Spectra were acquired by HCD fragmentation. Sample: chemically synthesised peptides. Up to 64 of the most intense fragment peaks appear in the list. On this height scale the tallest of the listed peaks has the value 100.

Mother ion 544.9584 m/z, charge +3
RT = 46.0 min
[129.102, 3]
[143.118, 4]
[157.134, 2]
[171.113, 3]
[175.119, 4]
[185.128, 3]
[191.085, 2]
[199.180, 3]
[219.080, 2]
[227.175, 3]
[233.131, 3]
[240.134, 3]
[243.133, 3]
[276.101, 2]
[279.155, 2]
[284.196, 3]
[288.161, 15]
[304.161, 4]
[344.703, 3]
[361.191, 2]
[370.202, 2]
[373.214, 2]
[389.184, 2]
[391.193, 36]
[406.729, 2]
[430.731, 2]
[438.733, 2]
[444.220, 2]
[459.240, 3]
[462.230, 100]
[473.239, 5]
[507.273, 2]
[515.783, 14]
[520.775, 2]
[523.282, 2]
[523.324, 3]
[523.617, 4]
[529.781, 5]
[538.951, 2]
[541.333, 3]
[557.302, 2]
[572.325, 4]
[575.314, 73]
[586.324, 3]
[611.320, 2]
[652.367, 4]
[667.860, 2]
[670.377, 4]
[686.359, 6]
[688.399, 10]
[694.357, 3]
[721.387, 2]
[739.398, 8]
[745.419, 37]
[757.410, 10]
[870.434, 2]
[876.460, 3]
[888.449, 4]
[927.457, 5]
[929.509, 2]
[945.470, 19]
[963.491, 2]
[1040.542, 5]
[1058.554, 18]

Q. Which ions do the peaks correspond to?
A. {"GL-CO internal": 143.118, "LA-CO internal": 157.134, "GL internal": 171.113, "y1": 175.119, "LA internal": 185.128, "SM-CO internal": 191.085, "LL-CO internal": 199.180, "SM internal": 219.080, "LL internal": 227.175, "b2-H2O": 240.134, "LE internal": 243.133, "SMG internal": 276.101, "y5-H2O++": 279.155, "GLL internal": 284.196, "y5++": 288.161, "y2": 304.161, "y6++": 344.703, "b7-H2O++": 370.202, "y7++": 373.214, "SMGL internal": 389.184, "y3": 391.193, "y8++": 438.733, "y4-H2O": 444.220, "y4": 462.230, "b9++": 473.239, "b10-H2O++": 520.775, "b5-H2O": 523.324, "b10++": 529.781, "p-H2O+++": 538.951, "b5": 541.333, "y5-H2O": 557.302, "y5": 575.314, "b11++": 586.324, "b6-H2O": 652.367, "b6": 670.377, "y6": 688.399, "b7-H2O": 739.398, "y7": 745.419, "b7": 757.410, "b8-H2O": 870.434, "y8": 876.460, "b8": 888.449, "b9-H2O": 927.457, "b9": 945.470, "y9": 963.491, "b10-H2O": 1040.542, "b10": 1058.554}

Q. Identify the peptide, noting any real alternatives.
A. EKGLLESMGLLASER (prob. 99%)

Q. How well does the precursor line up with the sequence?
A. Theory gives m/z 544.9590; the error is then -1.2 ppm.